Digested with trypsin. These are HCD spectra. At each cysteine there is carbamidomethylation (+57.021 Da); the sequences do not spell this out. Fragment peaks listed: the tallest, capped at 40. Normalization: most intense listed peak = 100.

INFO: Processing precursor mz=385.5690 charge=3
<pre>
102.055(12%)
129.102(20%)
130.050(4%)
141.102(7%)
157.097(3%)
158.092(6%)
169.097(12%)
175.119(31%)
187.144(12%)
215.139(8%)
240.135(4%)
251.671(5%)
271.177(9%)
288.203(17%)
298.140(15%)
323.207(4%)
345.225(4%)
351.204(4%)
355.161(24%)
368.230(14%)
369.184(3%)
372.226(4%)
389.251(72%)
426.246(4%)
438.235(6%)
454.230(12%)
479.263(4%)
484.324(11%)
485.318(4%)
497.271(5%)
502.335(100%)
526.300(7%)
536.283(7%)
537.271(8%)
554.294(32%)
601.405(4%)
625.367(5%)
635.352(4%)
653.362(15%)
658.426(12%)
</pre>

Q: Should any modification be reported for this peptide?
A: No reportable modification.

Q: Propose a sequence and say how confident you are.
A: KAPAEGVLTLR (prob. 99%)

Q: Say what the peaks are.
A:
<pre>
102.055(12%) immonium E
129.102(20%) internal GV-CO
130.050(4%) ?
141.102(7%) internal AP-CO
157.097(3%) internal GV
158.092(6%) y1-NH3
169.097(12%) internal AP
175.119(31%) y1
187.144(12%) internal LT-CO
215.139(8%) internal LT
240.135(4%) b5-H2O(2+)
251.671(5%) y4(2+)
271.177(9%) y2-NH3
288.203(17%) y2
298.140(15%) internal PAE
323.207(4%) ?
345.225(4%) ?
351.204(4%) b4-NH3
355.161(24%) internal PAEG
368.230(14%) b4
369.184(3%) ?
372.226(4%) y3-NH3
389.251(72%) y3
426.246(4%) ?
438.235(6%) ?
454.230(12%) internal PAEGV
479.263(4%) b5-H2O
484.324(11%) y4-H2O
485.318(4%) ?
497.271(5%) b5
502.335(100%) y4
526.300(7%) a6
536.283(7%) b6-H2O
537.271(8%) b6-NH3
554.294(32%) b6
601.405(4%) y5
625.367(5%) a7
635.352(4%) b7-H2O
653.362(15%) b7
658.426(12%) y6
</pre>

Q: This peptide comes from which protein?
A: Epidermal growth factor receptor kinase substrate 8-like protein 2 (EPS8L2, Q9H6S3), residues 295 to 305.

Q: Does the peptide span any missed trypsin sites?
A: 1 (after K1).